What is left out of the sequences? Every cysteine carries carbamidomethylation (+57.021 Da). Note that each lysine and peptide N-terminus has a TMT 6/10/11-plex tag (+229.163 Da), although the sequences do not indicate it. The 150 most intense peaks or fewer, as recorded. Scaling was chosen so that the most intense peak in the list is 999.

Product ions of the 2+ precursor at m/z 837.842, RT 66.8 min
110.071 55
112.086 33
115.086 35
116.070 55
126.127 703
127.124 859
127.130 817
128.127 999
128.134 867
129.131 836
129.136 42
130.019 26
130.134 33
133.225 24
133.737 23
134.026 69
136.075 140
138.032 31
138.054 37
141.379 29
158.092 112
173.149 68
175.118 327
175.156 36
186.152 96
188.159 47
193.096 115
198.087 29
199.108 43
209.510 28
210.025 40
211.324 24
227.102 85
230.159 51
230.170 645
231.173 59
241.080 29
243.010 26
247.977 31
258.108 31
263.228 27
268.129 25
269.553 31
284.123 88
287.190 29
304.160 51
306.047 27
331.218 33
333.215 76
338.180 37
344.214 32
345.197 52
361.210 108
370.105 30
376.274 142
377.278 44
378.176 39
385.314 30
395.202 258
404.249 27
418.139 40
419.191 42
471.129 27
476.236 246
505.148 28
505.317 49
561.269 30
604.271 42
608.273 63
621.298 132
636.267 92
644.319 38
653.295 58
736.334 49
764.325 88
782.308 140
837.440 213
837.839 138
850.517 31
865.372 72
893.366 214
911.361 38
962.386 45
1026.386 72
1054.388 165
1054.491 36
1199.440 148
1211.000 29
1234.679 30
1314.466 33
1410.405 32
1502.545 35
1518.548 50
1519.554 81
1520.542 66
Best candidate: no reliable match
Precursor neutral mass: 1673.669 Da

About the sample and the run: The sample comes from Homo sapiens. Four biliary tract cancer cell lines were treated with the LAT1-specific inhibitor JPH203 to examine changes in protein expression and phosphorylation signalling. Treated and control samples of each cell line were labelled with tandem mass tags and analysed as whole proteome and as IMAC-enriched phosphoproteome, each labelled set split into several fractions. Sample details: strain: HuCCT1; material: biliary tract cancer cells; extract: whole proteome. Peptides were produced with trypsin as the protease. Acquisition was done on Q Exactive.